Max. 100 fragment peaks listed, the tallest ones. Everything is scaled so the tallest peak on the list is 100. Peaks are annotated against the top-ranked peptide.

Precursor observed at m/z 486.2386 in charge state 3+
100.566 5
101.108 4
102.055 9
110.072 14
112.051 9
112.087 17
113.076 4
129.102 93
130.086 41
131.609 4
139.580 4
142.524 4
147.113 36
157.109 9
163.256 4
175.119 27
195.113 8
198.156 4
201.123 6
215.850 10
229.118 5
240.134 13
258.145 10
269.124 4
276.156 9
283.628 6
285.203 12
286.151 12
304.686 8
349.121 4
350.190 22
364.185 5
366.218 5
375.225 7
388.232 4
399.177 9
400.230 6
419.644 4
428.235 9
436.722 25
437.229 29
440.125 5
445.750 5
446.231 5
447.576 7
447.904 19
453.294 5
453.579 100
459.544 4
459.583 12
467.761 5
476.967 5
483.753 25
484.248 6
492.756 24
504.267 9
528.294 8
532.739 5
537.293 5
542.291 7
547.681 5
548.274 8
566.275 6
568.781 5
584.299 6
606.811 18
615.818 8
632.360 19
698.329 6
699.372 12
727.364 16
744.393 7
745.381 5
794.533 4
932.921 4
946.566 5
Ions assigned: y1 = 147.113, y2 = 276.156, y3 = 375.225, y4 = 504.267, y5 = 632.360, y6²⁺ = 366.218, y7²⁺ = 446.231, b2 = 285.203, b4²⁺ = 283.628, y1-H2O = 129.102, y1-NH3 = 130.086, y2-H2O = 258.145, y7-H2O²⁺ = 437.229, b6-H3PO4 = 727.364, b6-H3PO4²⁺ = 364.185, b7-H3PO4²⁺ = 428.235, b8-H3PO4²⁺ = 492.756, b8-H2O²⁺ = 532.739, b9-H3PO4²⁺ = 542.291, b10-H3PO4²⁺ = 606.811, prec-H3PO4³⁺ = 453.579, int EV-CO = 201.123, int EV = 229.118, imm(K) = 101.108, imm(E) = 102.055, imm(R-NH3) = 112.087
First choice: RKS[+79.9663]NC[+57.0215]VKEVEK
Posterior probability: 0.99
Molecular formula: C56H102N19O22PS | Precursor error: +2.4 ppm | Cleavages seen: 8 of 10 | Source protein: Kinesin-like protein KIF2A (KIF2A, O00139) | Organism: Homo sapiens | Neutral mass: 1455.694 Da | Order not shown by the fragments: R1-K2, S3-N4

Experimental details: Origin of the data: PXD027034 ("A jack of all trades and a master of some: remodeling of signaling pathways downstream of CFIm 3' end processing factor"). The sample under study is from Homo sapiens. Experimental condition: material: cultured cells (cell line). What were the spectra measured on? Q Exactive HF.